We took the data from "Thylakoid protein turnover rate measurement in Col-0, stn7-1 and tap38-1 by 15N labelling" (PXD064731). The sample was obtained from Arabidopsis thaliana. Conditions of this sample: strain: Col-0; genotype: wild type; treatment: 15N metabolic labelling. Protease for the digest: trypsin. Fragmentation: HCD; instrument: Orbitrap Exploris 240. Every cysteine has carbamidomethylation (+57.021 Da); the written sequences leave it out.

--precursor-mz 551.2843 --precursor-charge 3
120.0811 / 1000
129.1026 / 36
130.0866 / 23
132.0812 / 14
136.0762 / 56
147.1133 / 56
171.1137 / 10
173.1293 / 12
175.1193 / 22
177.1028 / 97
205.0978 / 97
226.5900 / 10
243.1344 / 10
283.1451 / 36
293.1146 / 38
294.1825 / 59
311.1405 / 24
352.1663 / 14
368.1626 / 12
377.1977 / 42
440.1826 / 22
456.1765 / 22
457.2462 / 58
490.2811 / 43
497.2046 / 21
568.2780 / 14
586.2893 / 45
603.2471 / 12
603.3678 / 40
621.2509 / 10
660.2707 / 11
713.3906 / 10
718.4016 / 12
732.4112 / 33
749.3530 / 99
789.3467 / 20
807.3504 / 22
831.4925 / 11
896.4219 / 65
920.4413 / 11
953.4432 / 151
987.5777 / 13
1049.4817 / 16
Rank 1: KFDN[+0.9840]DVSLEIIAMR (90%)
Modifications: deamidation on N4
Molecular formula: C72H118N18O24S
Precursor error: +1.4 ppm
Intensity explained: 53%
Cleavages seen: 7 of 13
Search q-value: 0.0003
Precursor neutral mass: 1650.831 Da
Order taken from the database: K1-D5, V6-S7, A12-M13
Annotation:
  120.08 F immonium
  490.28 y4
  377.20 y3
  603.37 y5
  732.41 y6
  807.35 b7
  175.12 y1
  789.35 b7-H2O
  1049.48 b9
  603.25 b5-H2O
  920.44 b8
  243.13 int(LE)
  621.25 b5